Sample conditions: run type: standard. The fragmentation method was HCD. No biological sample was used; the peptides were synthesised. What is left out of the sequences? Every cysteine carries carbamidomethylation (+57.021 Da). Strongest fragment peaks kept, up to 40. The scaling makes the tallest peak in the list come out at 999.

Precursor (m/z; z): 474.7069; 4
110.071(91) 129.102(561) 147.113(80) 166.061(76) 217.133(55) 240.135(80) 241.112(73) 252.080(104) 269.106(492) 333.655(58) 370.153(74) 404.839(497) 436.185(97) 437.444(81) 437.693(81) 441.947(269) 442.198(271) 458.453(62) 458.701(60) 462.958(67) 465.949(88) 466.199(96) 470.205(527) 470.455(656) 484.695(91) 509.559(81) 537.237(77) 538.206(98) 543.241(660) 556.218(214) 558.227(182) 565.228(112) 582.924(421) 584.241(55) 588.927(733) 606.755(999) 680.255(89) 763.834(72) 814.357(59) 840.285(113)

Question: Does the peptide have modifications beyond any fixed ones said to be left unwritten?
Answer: Nope.

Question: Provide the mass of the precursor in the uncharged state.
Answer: 1894.798 Da, which is the difference m/z − 1.00728 multiplied by 4.

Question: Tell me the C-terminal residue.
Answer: K (lysine).

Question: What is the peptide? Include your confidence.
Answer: MHTGEKPFKCDECEK (confidence 0.99)

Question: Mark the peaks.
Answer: 110.07 -> Imm-H, 129.10 -> y1-H2O, 147.11 -> y1, 241.11 -> a2, 269.11 -> b2, 333.66 -> b6-H2O²⁺, 370.15 -> b3, 404.84 -> y9³⁺, 436.19 -> y3, 441.95 -> y14⁴⁺, 442.20 -> y14⁴⁺+i, 470.21 -> parent-H2O⁴⁺, 470.46 -> parent-NH3⁴⁺, 484.70 -> y7²⁺, 509.56 -> y12³⁺, 538.21 -> b5-H2O, 543.24 -> y13³⁺, 556.22 -> b5, 558.23 -> y8²⁺, 565.23 -> y4, 588.93 -> y14³⁺, 606.76 -> y9²⁺, 680.26 -> y5, 763.83 -> y12²⁺, 814.36 -> y13²⁺, 840.29 -> y6